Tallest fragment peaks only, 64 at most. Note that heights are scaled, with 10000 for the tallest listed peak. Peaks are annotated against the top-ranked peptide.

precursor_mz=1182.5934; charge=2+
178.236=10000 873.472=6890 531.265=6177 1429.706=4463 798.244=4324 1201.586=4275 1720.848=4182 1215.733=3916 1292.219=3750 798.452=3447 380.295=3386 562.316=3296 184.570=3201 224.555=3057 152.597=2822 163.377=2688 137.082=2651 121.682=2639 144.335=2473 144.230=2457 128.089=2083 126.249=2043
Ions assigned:
y5: 562.32
y8 +PVD: 873.47
y16: 1720.85
b5: 531.27
Leading candidate: ALQM(+15.99)ALQVVEGM(+15.99)STPVDLSNTK (uncertain, 60%)

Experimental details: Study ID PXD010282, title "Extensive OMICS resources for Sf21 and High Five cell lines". The study covers Spodoptera frugiperda and Trichoplusia ni. Digestion enzyme: trypsin. Peaks come from MaxQuant's processed lists, in which most multiply charged fragments are given as 1+.